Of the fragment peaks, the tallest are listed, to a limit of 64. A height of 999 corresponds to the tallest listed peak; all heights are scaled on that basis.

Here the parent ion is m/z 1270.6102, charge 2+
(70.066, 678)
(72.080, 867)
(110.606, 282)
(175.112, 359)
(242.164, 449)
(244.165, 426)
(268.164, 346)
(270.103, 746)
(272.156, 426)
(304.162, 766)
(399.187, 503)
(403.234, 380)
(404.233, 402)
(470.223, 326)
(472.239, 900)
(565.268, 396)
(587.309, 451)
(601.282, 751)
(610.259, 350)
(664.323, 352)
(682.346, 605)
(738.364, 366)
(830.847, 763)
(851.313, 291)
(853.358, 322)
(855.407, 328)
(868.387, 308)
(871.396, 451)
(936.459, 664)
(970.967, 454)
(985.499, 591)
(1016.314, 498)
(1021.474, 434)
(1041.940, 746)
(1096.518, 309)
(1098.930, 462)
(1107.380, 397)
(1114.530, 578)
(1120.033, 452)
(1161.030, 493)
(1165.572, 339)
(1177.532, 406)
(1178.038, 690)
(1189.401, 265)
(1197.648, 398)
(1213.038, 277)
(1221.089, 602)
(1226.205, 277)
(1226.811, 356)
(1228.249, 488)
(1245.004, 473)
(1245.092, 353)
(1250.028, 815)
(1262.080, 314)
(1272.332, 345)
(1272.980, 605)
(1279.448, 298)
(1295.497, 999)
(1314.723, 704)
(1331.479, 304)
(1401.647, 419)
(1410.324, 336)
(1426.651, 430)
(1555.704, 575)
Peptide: VSPDTTVVWEWTGNGGTHNVVER - high
Mods: none; Calculated mass: 2539.2092 Da; Mass error: -1.3 ppm; Intensity explained: 29%; Cleavages seen: 9 of 22; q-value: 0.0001; From protein: Halocyanin (hcp5, I3R3N3); Measured neutral mass: 2539.206 Da
Identified fragments: 72.080 = imm. V; 304.162 = y(2); 601.282 = b(6); 70.066 = imm. P; 682.346 = b(7)-H2O; 1221.089 = y(22)++; 985.499 = b(9); 1114.530 = b(10); 1555.704 = y(14); 399.187 = b(4); 1120.033 = y(20)-H2O++; 871.396 = y(15)++; 1401.647 = b(12); 403.234 = y(3); 1262.080 = precursor-NH3++; 1096.518 = b(10)-H2O

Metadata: The biological material was derived from Haloferax mediterranei ATCC 33500. Peptides were produced with trypsin as the protease. For these spectra the fragmentation method was CID.